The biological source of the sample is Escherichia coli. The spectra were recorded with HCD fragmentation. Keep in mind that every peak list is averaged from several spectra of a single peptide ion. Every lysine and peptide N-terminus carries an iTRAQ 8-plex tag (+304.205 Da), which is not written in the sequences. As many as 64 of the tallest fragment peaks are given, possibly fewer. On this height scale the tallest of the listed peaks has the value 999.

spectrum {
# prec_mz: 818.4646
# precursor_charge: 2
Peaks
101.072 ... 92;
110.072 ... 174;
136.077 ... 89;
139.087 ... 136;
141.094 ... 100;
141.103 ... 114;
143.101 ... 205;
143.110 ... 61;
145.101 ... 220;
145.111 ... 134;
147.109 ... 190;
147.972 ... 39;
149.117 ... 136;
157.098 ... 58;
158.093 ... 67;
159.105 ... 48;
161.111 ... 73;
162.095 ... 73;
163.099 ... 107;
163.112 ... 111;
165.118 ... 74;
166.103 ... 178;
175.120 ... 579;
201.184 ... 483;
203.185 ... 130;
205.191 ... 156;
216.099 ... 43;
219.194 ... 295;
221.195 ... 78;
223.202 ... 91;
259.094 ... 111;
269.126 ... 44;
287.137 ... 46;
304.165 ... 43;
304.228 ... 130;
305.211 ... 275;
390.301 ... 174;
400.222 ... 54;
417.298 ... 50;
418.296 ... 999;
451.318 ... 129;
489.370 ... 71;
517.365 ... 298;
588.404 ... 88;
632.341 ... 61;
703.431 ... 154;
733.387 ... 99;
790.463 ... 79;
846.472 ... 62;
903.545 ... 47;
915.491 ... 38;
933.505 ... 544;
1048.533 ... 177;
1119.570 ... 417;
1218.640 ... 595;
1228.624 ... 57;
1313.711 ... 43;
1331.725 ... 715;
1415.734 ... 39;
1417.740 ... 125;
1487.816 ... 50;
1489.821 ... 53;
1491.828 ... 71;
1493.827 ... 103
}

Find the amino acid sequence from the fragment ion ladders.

Given a precursor m/z of 818.4646 and a charge of 2+, the neutral mass equals 1634.915 Da.

y ladder from the C-terminus, baseline water + proton = 19.018:
y1 175.120: +156.102 = R
y2 304.165: +129.045 = E
y ion 632.341: +328.176 = a gap, left open
y ion 733.387: +101.046 = T
y ion 846.472: +113.085 = L/I
y ion 933.505: +87.033 = S
y ion 1048.533: +115.028 = D
y ion 1119.570: +71.037 = A
y ion 1218.640: +99.070 = V
Going from the last y ion to the whole peptide (MH+): 417.28 = L/I with the terminal +304.21

Series: b; read from: N-terminus; start: a proton (1.007):
b1 418.296: +417.289 = L/I with the terminal +304.21
b2 517.365: +99.069 = V
b3 588.404: +71.039 = A
b4 703.431: +115.027 = D
b5 790.463: +87.032 = S
b6 903.545: +113.082 = L/I

That gives LVADSLT[328.176]ER; these steps do not settle the rest. L = Leu or Ile.

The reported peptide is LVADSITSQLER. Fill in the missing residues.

328.176 = SQL (calculated 328.175)
The peptide's calculated mass is 1634.915 Da.

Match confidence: confident
Peaks accounted for:
  175.120 y1
  304.165 y2
  632.341 y5
  733.387 y6
  846.472 y7
  933.505 y8
  1048.533 y9
  1119.570 y10
  1218.640 y11
  418.296 b1
  517.365 b2
  588.404 b3
  703.431 b4
  790.463 b5
  903.545 b6
  158.093 y1-NH3
  287.137 y2-NH3
  400.222 y3-NH3
  915.491 y8-H2O
  390.301 a1
  489.370 a2
  216.099 int SQ
  101.072 Q immonium
  305.211 whole tag